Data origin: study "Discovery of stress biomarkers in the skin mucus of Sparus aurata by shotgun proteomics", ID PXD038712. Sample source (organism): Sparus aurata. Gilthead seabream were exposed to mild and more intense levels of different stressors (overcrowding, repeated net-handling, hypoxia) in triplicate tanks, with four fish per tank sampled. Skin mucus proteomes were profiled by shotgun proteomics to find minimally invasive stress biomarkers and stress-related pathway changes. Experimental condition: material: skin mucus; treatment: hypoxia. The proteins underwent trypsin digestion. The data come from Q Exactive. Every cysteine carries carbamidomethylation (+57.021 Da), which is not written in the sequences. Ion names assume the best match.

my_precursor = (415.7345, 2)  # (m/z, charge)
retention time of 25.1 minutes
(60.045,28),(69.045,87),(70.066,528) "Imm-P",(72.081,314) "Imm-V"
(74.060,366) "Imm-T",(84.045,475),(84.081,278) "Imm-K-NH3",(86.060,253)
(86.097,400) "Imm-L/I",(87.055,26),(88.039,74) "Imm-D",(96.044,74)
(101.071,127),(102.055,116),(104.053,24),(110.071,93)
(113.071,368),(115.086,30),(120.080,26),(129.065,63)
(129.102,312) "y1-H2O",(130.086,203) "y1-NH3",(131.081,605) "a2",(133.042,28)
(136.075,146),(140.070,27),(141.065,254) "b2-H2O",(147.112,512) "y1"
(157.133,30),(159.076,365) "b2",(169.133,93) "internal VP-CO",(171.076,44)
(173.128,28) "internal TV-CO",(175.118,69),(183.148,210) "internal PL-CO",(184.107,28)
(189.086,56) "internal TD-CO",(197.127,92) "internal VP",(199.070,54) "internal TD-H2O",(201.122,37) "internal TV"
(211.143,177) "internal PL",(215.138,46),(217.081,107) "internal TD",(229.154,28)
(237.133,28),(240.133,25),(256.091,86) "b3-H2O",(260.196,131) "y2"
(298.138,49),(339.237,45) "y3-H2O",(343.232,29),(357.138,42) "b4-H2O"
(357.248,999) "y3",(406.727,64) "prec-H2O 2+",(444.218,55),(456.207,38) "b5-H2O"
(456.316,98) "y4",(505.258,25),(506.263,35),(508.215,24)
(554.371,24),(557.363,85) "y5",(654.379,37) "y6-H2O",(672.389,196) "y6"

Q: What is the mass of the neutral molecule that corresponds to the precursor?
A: Using (m/z − 1.00728) × 2, the mass is 829.454 Da.

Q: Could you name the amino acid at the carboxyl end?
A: Lysine (K).

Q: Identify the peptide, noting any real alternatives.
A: GTDTVPLK - 99%

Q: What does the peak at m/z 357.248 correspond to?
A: The ion at m/z 357.248 is y3, corresponding to the last 3 residues (PLK), charge 1+.

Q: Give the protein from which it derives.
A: Neoverrucotoxin subunit beta-like (LOC115571486, A0A671Y414), residues 239 to 246; the same sequence is also encoded elsewhere (other genes: 1).